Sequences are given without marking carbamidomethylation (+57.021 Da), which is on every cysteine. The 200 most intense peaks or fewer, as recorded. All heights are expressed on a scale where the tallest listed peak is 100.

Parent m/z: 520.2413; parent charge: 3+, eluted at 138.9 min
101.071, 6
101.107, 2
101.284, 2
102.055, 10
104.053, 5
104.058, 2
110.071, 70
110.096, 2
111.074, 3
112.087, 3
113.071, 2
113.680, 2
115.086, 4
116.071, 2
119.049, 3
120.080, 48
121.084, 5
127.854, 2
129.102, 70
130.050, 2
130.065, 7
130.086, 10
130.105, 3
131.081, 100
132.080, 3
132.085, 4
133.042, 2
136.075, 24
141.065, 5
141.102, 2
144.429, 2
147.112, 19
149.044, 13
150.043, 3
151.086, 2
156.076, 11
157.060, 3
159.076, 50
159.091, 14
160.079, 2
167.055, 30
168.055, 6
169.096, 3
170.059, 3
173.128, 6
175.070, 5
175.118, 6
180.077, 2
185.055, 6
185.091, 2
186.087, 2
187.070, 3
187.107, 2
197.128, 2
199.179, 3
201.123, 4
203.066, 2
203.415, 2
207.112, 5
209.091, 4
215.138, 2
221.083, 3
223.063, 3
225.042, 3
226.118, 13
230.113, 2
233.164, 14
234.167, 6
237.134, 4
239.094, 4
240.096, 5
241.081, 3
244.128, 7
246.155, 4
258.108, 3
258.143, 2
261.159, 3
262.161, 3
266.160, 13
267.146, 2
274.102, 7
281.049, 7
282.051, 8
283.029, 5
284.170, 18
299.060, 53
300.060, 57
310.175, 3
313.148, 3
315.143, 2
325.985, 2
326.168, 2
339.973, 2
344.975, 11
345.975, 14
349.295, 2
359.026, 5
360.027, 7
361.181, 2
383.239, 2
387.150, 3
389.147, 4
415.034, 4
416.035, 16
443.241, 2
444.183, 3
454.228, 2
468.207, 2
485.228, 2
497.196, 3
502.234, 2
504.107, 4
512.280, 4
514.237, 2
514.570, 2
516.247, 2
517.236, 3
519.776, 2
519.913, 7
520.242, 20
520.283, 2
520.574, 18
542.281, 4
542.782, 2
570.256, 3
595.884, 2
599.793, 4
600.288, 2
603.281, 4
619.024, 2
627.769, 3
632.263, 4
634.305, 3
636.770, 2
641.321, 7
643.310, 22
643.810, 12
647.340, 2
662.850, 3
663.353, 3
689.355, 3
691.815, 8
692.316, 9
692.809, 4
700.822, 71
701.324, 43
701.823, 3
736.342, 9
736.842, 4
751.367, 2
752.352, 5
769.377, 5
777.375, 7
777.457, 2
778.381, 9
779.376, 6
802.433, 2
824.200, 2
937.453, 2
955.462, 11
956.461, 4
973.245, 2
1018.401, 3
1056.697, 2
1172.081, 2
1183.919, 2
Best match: SADSDKWQEEVHK
Confidence: 99%
PTMs: none
Calculated monoisotopic mass: 1557.7059 Da
Precursor error: -2.5 ppm
Matched intensity: 55%
Bonds covered: 12 of 12
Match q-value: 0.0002
Species: Brugia malayi
Neutral mass: 1557.702 Da
Order not fixed by the main ion series: none
Marked peaks: y1 (147.112) | y2 (284.170) | y3 (383.239) | y4 (512.280) | y5 (641.321) | y6 (769.377) | y7 (955.462) | y8 2+ (542.281) | y9 2+ (599.793) | y10 2+ (643.310) | y11 2+ (700.822) | y12 2+ (736.342) | b2 (159.076) | b3 (274.102) | y1-H2O (129.102) | y1-NH3 (130.086) | y2-H2O (266.160) | y2-NH3 (267.146) | y6-H2O (751.367) | y6-NH3 (752.352) | y7-H2O (937.453) | y10-H2O 2+ (634.305) | y11-H2O 2+ (691.815) | y11-NH3 2+ (692.316) | b2-H2O (141.065) | a2 (131.081) | p-H2O 3+ (514.237) | p 3+ (520.242) | int. DS-CO (175.070) | int. DS-H2O (185.055) | int. AD (187.070) | int. DS (203.066) | int. QE-CO (230.113) | int. VH (237.134) | int. QE-H2O (240.096) | int. DK (244.128) | int. QE (258.108) | int. WQ (315.143) | int. QEE (387.150) | int. KWQ (443.241) | int. WQE (444.183) | int. SDKW (517.236) | immonium Q (101.071) | immonium K (101.107) | immonium E (102.055) | immonium H (110.071) | immonium W (159.091) | immonium H isotope (111.074) | a2 isotope (132.085) | b2 isotope (160.079) | p-H2O 3+ isotope (514.570) | p 3+ isotope (520.574) | y8 2+ isotope (542.782) | y10 2+ isotope (643.810) | y11 2+ isotope (701.324) | y11 2+ 2nd isotope (701.823) | y12 2+ isotope (736.842) | y7 isotope (956.461)

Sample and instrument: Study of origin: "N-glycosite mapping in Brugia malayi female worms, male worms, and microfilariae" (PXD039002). The sample is from Brugia malayi. Sample details: material: whole worms; time: adult male; treatment: PNGase F deglycosylation in 18O water; extract: total tryptic peptides (no enrichment). Proteolysis: trypsin. Measured on Q Exactive.